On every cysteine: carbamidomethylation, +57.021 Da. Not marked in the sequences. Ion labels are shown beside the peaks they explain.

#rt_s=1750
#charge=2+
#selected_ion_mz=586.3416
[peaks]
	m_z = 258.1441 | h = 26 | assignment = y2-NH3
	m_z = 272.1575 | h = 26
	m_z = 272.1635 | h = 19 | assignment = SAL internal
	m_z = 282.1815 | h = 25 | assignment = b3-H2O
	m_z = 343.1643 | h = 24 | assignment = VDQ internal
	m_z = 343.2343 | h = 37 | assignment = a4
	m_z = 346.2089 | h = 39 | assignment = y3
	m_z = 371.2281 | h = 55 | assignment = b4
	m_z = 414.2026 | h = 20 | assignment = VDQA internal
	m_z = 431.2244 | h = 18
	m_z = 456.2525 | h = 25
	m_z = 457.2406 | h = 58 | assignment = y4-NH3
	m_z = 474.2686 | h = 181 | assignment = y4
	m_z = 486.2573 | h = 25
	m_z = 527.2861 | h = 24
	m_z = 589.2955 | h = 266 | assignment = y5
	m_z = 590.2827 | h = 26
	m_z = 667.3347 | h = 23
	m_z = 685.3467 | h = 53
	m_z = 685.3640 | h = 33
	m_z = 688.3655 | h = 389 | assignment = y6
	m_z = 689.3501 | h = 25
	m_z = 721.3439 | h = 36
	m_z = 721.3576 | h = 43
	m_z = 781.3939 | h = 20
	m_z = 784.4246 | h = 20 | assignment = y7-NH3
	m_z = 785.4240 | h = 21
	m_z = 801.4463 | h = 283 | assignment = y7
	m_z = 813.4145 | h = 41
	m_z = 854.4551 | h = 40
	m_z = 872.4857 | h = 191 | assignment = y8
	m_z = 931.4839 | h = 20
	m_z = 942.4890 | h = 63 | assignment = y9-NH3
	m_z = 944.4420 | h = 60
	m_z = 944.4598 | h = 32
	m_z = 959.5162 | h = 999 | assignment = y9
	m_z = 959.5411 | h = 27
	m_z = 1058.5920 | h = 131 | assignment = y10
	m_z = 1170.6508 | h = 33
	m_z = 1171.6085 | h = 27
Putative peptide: IVSALVDQAQK (0.99)
Modified residues: none
Elemental formula: C51H90N14O17
Precursor mass error: +6.7 ppm
Source protein: ornithine aminotransferase (rocD, A0A3M7TM28)
Residues: 67-77
Organism: Chryseobacterium nematophagum
Residues whose order the peaks leave open: A9-K11

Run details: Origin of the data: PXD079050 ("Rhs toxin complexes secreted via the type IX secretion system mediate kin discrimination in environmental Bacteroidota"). Organism: Chryseobacterium nematophagum. Cleavage enzyme: trypsin. The data come from timsTOF HT.